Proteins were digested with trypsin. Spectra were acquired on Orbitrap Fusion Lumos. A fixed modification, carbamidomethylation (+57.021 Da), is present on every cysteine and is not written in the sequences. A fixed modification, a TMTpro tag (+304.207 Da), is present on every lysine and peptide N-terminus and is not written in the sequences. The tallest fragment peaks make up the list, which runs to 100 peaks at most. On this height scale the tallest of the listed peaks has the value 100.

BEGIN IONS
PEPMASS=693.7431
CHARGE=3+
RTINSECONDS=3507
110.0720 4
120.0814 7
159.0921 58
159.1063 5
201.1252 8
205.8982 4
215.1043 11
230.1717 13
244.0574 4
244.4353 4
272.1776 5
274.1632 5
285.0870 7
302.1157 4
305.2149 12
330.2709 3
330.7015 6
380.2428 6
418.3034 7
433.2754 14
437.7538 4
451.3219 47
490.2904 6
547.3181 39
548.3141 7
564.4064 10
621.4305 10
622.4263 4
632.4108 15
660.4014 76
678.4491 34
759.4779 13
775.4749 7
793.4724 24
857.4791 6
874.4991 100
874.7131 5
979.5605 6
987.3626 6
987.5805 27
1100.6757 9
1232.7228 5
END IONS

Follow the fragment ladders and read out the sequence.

The precursor appears at m/z 693.7431 with charge 3+; its neutral mass is 2078.207 Da.

y ladder (C-terminus first), start = water + proton (19.018):
y1 451.3219: +432.3041 = K(+304.21)
y2 564.4064: +113.0845 = L/I
y3 621.4305: +57.0241 = G
y4 678.4491: +57.0186 = G
y5 793.4724: +115.0233 = D
y6 979.5605: +186.0881 = W
MH+ minus the last y ion: 1099.65 = residues not identified by this step

Here is the b series, read from the N-terminus and starting from a proton (1.007):
b1 433.2754: +432.2681 = Q with the terminal +304.21
b2 490.2904: +57.0150 = G
b3 547.3181: +57.0277 = G
b4 660.4014: +113.0833 = L/I
b5 759.4779: +99.0765 = V
b6 874.4991: +115.0212 = D
b7 987.5805: +113.0814 = L/I
b8 1100.6757: +113.0952 = L/I

The matching peptide is QGGLVDLLWDGGLK; 2078.202 Da is its calculated mass. Caveat: nothing in these steps tells L from I.

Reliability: 99%
Fragment assignments:
- 451.32: y1
- 564.41: y2
- 621.43: y3
- 678.45: y4
- 793.47: y5
- 979.56: y6
- 433.28: b1
- 490.29: b2
- 547.32: b3
- 660.40: b4
- 759.48: b5
- 874.50: b6
- 987.58: b7
- 1100.68: b8
- 775.47: y5-18
- 857.48: b6-17
- 632.41: a4
- 215.10: int VD
- 302.12: int WD
- 159.09: Imm-W
- 305.21: tag ion